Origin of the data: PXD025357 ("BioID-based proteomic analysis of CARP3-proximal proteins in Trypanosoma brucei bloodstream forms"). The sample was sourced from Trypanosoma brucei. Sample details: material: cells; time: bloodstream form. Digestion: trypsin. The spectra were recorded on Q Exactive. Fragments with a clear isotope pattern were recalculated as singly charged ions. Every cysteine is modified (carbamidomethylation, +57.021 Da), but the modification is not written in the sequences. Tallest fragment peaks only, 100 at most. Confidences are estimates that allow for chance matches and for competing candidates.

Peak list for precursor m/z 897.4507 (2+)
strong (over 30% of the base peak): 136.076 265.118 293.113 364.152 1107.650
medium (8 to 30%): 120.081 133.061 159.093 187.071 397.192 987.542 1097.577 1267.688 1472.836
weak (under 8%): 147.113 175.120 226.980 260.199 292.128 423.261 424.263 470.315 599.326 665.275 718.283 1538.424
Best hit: YEAYGLYDELFAVLK
Posterior probability: 90%
Formula: C87H124N16O25
Precursor mass error: -3.1 ppm
Precursor neutral mass: 1792.887 Da
Order not shown by the fragments: Y1-E2, G5-L6, Y7-V13
Interpreted peaks: 147.113 (y1), 260.199 (y2), 1097.577 (y9), 1267.688 (y11), 293.113 (b2), 364.152 (b3), 265.118 (a2), 292.128 (int. AYG), 120.081 (F immonium), 136.076 (Y immonium)